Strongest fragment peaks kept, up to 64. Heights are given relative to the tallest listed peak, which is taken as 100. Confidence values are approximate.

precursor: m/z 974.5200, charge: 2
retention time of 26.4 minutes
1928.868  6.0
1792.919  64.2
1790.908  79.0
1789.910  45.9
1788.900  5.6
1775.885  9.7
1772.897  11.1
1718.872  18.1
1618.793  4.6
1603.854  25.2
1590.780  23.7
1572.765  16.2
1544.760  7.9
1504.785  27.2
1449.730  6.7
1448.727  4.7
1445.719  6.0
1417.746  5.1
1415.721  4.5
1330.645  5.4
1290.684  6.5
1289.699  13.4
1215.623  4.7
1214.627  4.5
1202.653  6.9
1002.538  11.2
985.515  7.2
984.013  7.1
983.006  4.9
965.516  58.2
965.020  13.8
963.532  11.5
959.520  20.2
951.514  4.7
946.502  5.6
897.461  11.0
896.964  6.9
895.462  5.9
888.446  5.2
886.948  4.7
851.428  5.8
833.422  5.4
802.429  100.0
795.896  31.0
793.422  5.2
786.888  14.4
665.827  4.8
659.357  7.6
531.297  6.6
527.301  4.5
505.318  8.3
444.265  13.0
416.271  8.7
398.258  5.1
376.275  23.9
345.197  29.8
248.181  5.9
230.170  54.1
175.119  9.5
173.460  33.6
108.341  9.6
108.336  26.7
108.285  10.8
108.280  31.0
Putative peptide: (tmt)-DVSQSSISFQIEK(tmt) + a sodium ion in place of a proton (+21.982 Da) (site open) [90%]
Protein match: Semenogelin-2 (SEMG2, Q02383); Position in protein: 488-500
Fragment matches: 230.170 tag ion; 345.197 b1; 376.275 y1; 416.271 a2; 444.265 b2; 527.301 y2; 531.297 b3; 659.357 b4; 793.422 y12-H2O++; 802.429 y12++; 833.422 b6; 946.502 b7; 965.516 precursor-H2O++; 985.515 y6-NH3; 1002.538 y6; 1202.653 y8; 1289.699 y9; 1417.746 y10; 1504.785 y11; 1572.765 b12; 1603.854 y12

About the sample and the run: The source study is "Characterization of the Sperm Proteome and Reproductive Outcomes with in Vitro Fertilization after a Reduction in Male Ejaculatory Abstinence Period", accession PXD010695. This sample is of Homo sapiens origin. Protease for the digest: trypsin. Fragmentation was carried out by HCD, with Orbitrap Fusion as the instrument.